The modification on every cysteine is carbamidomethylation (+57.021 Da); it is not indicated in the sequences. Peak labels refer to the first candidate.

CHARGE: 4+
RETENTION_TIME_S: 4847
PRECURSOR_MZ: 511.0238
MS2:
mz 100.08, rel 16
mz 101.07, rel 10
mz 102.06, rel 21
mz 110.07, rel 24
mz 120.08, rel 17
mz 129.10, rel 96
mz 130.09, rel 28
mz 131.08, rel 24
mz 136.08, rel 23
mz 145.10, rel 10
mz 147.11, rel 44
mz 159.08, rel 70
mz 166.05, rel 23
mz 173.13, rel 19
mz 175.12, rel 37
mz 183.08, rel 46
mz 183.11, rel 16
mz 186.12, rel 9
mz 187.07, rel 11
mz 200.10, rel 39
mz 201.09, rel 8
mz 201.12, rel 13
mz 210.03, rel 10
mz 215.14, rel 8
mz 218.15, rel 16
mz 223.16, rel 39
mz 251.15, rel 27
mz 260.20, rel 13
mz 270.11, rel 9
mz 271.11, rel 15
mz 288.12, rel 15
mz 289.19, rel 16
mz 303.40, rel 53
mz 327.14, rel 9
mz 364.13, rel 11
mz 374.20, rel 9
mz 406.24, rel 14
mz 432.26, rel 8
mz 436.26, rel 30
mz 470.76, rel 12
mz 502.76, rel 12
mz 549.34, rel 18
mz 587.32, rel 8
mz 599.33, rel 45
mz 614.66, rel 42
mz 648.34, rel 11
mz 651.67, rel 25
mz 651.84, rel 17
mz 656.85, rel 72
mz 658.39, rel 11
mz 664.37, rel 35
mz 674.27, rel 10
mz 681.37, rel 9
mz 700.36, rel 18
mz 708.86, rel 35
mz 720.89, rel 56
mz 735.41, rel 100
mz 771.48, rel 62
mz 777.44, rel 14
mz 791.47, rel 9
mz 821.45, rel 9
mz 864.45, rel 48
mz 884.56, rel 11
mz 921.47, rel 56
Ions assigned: 101.07 (imm Q) | 102.06 (imm E) | 110.07 (imm H) | 175.12 (y1) | 183.08 (b2-NH3) | 200.10 (b2) | 406.24 (y6^2+) | 470.76 (y7^2+) | 549.34 (y4-H2O) | 599.33 (y10^2+) | 614.66 (y17^3+) | 648.34 (y11-NH3^2+) | 656.85 (y11^2+) | 681.37 (y5-NH3) | 720.89 (y12^2+) | 777.44 (y13^2+)
Sequence: AQGGSSLKDGSLELMVHRR
Estimated confidence: 99%
Alternatives: none
Formula: C84H145N29O28S
Calculated monoisotopic mass: 2040.0535 Da
Backbone bonds with an ion: 8 of 18
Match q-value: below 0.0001
Residues whose order the peaks leave open: A1-Q2, G3-S6, G10-L12, L14-R18

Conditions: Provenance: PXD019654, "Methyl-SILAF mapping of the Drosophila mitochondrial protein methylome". Sample origin: Drosophila melanogaster. Digestion was done with trypsin. Fragmentation | HCD.